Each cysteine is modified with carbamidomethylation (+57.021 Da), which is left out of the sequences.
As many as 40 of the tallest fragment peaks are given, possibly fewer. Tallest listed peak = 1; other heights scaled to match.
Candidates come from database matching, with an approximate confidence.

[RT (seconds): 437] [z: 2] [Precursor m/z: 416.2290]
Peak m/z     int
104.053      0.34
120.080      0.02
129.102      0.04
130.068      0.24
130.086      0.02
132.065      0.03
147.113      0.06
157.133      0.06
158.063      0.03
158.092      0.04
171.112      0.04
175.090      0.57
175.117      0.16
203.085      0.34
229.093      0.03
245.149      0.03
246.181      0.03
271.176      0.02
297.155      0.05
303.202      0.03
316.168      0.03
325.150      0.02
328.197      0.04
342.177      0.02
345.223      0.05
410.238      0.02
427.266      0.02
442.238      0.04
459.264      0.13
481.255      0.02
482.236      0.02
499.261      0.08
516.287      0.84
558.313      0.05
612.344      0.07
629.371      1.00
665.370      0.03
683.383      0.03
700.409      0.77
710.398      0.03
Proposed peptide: MALGNGLR
Conf.: very high, 99%
Modified residues: none; Formula: C34H62N12O10S; Mass error: +0.2 ppm; Neutral mass: 830.443 Da
Matched peaks:
ion	m/z
imm. M	104.053
y1-NH3	158.092
internal-LG	171.112
a2	175.090
y1	175.117
b2	203.085
internal-GNG	229.093
y2-NH3	271.176
b3	316.168
y3-NH3	328.197
internal-LGNG	342.177
y3	345.223
y4-NH3	442.238
y4	459.264
y5-NH3	499.261
y5	516.287
y6-NH3	612.344
y6	629.371
y7-NH3	683.383
y7	700.409

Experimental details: Proteolysis: trypsin. MS instrument: Orbitrap Fusion Lumos.